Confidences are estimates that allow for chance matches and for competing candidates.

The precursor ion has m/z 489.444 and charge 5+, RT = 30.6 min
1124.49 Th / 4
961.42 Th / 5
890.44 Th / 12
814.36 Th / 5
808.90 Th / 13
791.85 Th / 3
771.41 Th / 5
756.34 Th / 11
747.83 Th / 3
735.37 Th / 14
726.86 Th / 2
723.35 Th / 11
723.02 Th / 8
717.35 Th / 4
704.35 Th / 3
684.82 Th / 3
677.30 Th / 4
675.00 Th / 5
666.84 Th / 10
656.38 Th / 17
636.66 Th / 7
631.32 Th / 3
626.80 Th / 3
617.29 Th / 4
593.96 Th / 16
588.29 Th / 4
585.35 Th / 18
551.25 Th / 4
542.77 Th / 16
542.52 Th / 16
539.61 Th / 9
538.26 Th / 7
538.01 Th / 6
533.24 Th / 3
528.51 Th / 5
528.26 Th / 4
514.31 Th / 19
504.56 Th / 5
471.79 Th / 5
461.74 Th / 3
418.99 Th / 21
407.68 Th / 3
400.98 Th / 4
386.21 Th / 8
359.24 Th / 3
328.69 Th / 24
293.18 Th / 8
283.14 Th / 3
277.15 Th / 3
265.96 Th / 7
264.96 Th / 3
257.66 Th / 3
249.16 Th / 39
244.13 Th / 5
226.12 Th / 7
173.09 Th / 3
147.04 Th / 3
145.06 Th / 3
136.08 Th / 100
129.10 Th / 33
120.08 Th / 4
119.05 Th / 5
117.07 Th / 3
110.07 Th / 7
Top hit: YIGSDKYFHARGNYDAAKRGPG, very strong, 99%
PTMs: none
Matched intensity: 63%
Cleavages seen: 14 of 21
Precursor neutral mass: 2442.184 Da
Order not shown by the fragments: Y1-I2, G3-S4, R11-Y14, R19-G20, P21-G22
Assigned peaks:
173.09,y2
386.21,y4
514.31,y5
257.66,y5 2+
585.35,y6
293.18,y6 2+
656.38,y7
328.69,y7 2+
771.41,y8
631.32,y12 2+
666.84,y13 2+
735.37,y14 2+
808.90,y15 2+
539.61,y15 3+
890.44,y16 2+
593.96,y16 3+
636.66,y17 3+
675.00,y18 3+
723.02,y20 3+
277.15,b2
726.86,y14-NH3 2+
249.16,a2
117.07,GS-CO internal
145.06,GS internal
244.13,DK internal
110.07,Imm-H
120.08,Imm-F
136.08,Imm-Y
723.35,y20 3+ isotope

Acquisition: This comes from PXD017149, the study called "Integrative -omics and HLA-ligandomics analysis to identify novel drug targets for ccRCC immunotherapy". The analysed material came from Homo sapiens. Experimental condition: material: tumor tissue; clinical group: clear cell renal cell carcinoma; extract: HLA class II peptides (Tü39 and L243 immunoprecipitation). Enzyme: none (no digestion step). MS2 spectra: HCD, acquired on LTQ Orbitrap.